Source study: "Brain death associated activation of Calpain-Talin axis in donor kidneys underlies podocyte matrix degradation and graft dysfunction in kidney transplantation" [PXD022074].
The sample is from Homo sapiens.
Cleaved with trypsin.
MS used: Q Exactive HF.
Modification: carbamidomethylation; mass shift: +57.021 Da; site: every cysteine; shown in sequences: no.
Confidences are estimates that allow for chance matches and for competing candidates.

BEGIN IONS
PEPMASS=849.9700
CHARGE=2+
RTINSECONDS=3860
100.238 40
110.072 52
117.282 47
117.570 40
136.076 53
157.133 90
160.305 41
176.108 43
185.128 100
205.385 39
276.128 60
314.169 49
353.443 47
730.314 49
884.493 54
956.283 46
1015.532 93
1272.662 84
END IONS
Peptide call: ALELGTVMTVFSFRK - 90%
Modifications: none
Elemental formula: C78H127N19O21S
Calculated mass: 1697.9175 Da
Mass error: +4.7 ppm
Bonds covered: 5 of 14
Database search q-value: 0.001
Source protein: 1-phosphatidylinositol 4,5-bisphosphate phosphodiesterase gamma-2 (PLCG2, P16885)
Location: 21-35
Species: Homo sapiens
Marked peaks:
m/z 185.128: b(2)
m/z 1015.532: b(10)
m/z 157.133: a(2)
m/z 1272.662: y(11)
m/z 884.493: y(7)
m/z 314.169: b(3)